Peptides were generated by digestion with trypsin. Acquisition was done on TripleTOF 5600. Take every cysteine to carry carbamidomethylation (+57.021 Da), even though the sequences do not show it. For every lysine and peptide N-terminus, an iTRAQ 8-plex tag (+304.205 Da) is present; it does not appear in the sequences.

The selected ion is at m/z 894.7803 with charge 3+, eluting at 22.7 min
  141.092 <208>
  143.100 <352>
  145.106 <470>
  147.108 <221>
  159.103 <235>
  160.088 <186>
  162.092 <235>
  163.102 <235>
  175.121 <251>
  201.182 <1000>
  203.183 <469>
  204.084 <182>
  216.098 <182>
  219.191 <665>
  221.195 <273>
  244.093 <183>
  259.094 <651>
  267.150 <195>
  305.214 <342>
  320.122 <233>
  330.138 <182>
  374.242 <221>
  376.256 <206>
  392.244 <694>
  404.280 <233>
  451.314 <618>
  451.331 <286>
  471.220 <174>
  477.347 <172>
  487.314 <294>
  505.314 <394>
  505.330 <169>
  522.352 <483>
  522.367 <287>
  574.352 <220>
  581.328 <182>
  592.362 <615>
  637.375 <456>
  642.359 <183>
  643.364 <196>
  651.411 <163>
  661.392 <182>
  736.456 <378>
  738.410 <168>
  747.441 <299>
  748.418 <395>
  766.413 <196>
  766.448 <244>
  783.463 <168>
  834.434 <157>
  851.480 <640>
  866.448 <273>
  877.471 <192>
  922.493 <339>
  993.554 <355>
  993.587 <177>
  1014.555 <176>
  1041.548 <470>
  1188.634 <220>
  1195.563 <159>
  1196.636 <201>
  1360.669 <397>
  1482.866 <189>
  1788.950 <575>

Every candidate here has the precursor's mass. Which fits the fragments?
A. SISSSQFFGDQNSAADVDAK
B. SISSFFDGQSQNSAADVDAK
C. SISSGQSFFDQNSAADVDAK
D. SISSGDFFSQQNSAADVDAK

Answer: A (SISSSQFFGDQNSAADVDAK). Counting the matched b and y ions gives 13 for A, 10 for B, 10 for C and 10 for D.

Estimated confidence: 99%
Matched peaks: 392.24 b1 | 851.48 y5 | 451.31 y1 | 592.36 b3 | 522.35 y2 | 1041.55 b7 | 637.38 y3 | 1360.67 b10 | 748.42 b5-18 | 736.46 y4 | 993.55 y7 | 305.21 tag ion | 487.31 b2-18 | 320.12 int(FGD) | 1188.63 b8 | 574.35 b3-18 | 766.41 b5 | 877.47 b6-17 | 330.14 int(QNS) | 661.39 b4-18 | 505.33 b2